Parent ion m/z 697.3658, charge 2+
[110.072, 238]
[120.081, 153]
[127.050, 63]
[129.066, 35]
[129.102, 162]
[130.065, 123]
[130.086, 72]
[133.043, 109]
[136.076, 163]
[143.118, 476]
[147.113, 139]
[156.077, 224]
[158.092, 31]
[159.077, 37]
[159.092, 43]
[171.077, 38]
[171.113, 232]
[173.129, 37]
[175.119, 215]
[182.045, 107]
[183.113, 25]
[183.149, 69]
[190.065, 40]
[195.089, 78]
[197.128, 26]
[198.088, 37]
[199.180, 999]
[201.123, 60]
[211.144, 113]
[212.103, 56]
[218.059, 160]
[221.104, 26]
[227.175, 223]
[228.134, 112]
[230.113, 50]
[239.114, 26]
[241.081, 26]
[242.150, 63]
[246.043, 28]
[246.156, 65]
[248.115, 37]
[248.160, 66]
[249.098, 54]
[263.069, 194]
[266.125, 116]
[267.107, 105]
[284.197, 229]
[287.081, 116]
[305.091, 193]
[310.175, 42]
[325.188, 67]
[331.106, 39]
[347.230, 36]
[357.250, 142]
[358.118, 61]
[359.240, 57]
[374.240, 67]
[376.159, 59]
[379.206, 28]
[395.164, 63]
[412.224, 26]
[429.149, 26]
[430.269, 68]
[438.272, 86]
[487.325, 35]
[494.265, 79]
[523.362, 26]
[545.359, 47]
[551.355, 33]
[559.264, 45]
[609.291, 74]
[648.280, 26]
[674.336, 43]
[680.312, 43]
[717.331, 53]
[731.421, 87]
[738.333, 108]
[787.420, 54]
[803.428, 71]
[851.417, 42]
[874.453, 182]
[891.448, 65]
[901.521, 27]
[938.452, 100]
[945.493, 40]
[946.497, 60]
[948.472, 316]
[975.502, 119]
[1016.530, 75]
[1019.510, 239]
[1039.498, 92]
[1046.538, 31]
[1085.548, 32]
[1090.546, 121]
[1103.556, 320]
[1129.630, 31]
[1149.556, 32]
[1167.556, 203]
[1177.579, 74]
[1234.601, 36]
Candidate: IIGATSLEDM[Oxidation]VTK (high)
PTMs: oxidation on M10 | Theoretical neutral mass: 1392.7170 Da | Explained intensity: 37% | Cleavages seen: 11 of 12 | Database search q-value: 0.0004 | Organism: Spodoptera frugiperda | Measured neutral mass: 1392.717 Da
Ions assigned: 147.11 [y1] | 248.16 [y2] | 347.23 [y3] | 494.27 [y4] | 609.29 [y5] | 738.33 [y6] | 851.42 [y7] | 938.45 [y8] | 1039.50 [y9] | 1167.56 [y11] | 227.18 [b2] | 284.20 [b3] | 129.10 [y1-H2O] | 130.09 [y1-NH3] | 430.27 [y4-CH4SO] | 674.34 [y6-CH4SO] | 787.42 [y7-CH4SO] | 874.45 [y8-CH4SO] | 975.50 [y9-CH4SO] | 1046.54 [y10-CH4SO] | 1103.56 [y11-CH4SO] | 438.27 [b5-H2O] | 199.18 [a2] | 212.10 [internal GAT-H2O] | 230.11 [internal GAT] | 242.15 [internal IGA]

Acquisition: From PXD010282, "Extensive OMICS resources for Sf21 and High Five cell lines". Organisms in this study: Spodoptera frugiperda and Trichoplusia ni. Experimental condition: strain: Sf21; material: cells; extract: tryptic peptides, high pH reversed-phase prefractionated; method: MaxQuant Andromeda peak list, HCD FTMS. Enzyme used for proteolysis: trypsin. Peaks come from MaxQuant's processed lists, in which most multiply charged fragments are given as 1+.